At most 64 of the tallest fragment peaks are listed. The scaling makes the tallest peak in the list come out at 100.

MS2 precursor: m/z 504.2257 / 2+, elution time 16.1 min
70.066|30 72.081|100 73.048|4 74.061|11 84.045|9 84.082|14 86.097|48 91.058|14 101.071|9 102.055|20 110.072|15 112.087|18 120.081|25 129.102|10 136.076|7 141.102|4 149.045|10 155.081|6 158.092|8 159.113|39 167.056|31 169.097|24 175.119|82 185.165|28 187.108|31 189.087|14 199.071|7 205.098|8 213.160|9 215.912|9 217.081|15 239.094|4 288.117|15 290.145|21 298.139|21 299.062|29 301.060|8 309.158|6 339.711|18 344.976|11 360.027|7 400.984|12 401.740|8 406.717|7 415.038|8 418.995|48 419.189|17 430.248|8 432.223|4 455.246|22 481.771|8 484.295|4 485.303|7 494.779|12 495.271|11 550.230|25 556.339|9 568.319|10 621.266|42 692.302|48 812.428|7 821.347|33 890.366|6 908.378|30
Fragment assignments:
  72.081 V immonium
  84.045 E-H2O immonium
  102.055 E immonium
  112.087 R-NH3 immonium
  158.092 y1-NH3
  159.113 a2
  169.097 b2-H2O
  175.119 y1
  187.108 b2
  189.087 int SE-CO
  199.071 int SE-H2O
  217.081 int SE
  288.117 int SEA
  290.145 y2
  298.139 b3-H2O
  419.189 y3
  550.230 y4
  621.266 y5
  692.302 y6
  821.347 y7
  890.366 y8-H2O
  908.378 y8
Proposed sequence: VSEAAMEDR
Reliability: firm
Bond coverage: 8 of 8 | Precursor neutral mass: 1006.437 Da

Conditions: This sample is of Frankia alni ACN14a origin. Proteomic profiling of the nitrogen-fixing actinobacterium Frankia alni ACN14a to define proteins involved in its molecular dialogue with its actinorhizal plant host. Experimental condition: strain: ACN14a. Enzymatic digestion was performed using trypsin. The measurements were made on Q Exactive.